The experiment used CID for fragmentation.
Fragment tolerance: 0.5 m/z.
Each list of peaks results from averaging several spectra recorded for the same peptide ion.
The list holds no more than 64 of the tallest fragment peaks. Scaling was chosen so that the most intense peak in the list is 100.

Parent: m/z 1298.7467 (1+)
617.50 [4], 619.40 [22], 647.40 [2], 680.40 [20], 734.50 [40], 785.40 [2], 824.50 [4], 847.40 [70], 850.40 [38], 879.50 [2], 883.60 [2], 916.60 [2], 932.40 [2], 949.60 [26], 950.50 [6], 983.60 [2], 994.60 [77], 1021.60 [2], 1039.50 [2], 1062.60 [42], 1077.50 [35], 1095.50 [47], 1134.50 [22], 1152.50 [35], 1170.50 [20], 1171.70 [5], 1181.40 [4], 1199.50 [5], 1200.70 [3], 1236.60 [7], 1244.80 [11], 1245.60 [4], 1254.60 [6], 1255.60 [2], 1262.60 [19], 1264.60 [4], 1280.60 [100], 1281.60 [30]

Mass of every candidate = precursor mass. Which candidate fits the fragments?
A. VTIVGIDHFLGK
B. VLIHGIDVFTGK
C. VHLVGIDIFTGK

C = VHLVGIDIFTGK. Ion matches (b and y): 3 for A, 5 for B and 11 for C.

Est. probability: 99%
Assignments:
| m/z | ion |
|---|---|
| 1280.60 | parent-H2O |
| 994.60 | b9 |
| 847.40 | b8 |
| 1095.50 | b10 |
| 1062.60 | y10 |
| 734.50 | b7 |
| 850.40 | y8 |
| 1077.50 | b10-H2O |
| 1152.50 | b11 |
| 949.60 | y9 |
| 1134.50 | b11-H2O |
| 619.40 | b6 |
| 680.40 | y6 |
| 950.50 | y9 isotope |